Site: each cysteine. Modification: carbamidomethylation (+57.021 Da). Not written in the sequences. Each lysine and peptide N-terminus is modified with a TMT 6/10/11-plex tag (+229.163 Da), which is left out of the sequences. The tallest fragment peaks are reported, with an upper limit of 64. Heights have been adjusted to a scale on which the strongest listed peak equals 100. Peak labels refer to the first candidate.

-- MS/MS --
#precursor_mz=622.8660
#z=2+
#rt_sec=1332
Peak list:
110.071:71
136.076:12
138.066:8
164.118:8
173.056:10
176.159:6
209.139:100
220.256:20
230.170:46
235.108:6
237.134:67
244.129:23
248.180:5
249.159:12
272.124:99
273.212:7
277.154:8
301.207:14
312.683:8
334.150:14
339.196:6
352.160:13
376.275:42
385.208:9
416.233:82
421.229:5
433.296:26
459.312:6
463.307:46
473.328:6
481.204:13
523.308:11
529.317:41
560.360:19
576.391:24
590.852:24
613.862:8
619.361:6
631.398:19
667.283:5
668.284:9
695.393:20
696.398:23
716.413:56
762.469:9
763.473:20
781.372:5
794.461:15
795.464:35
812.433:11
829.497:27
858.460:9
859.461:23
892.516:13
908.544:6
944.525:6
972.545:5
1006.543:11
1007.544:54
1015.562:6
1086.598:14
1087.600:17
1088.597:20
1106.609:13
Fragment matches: [(376.275, "y1"), (433.296, "y2"), (619.361, "y4"), (716.413, "y5"), (529.317, "b3"), (812.433, "b6"), (613.862, "precursor-H2O^2+"), (230.170, "tag ion")]
Best candidate: LEGPGEGK
Certainty: very likely
Molecular formula: C49[13C]8H95N11[15N]2O17
Explained intensity: 17%
Residues whose order the peaks leave open: L1-G3, G5-E6

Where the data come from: The sample comes from Oceanidesulfovibrio marinus. Sample details: run type: fraction series; strain: CS1; material: cells. Proteolysis was carried out with trypsin. How were the spectra acquired? On Q Exactive Plus, using HCD.